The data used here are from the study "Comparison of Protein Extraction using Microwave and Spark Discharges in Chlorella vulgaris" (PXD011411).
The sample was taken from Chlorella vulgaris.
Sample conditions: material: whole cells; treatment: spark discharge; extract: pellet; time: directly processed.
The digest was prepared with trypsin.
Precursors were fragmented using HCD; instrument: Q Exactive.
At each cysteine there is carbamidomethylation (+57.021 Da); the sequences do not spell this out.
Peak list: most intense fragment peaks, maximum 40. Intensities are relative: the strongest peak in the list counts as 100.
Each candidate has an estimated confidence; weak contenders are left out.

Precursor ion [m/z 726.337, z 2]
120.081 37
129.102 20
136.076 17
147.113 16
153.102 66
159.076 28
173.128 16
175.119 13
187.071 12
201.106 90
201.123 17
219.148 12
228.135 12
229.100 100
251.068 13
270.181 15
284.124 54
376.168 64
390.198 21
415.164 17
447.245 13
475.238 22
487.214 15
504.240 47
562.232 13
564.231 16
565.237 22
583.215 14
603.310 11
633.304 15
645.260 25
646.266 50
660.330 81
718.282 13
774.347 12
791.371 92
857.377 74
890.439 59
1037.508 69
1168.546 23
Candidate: DAPMFVMGVNNEK [99%]
Elemental formula: C62H98N16O20S2
Monoisotopic mass: 1450.6585 Da
Bonds covered: 10 of 12
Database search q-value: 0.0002
Protein's organism: Chlorella vulgaris
Neutral mass: 1450.659 Da
Residues the ladder does not order: D1-A2, N11-E12
Marked peaks: {"120.08": "immonium F", "129.10": "y1-H2O", "147.11": "y1", "159.08": "a2", "187.07": "b2", "201.11": "PM-CO internal", "229.10": "PM internal", "284.12": "b3", "376.17": "PMF internal", "390.20": "y3", "415.16": "b4", "475.24": "PMFV internal", "487.21": "y4-NH3", "504.24": "y4", "562.23": "b5", "603.31": "y5", "633.30": "y11++", "660.33": "y6", "774.35": "y7-NH3", "791.37": "y7", "890.44": "y8", "1037.51": "y9", "1168.55": "y10"}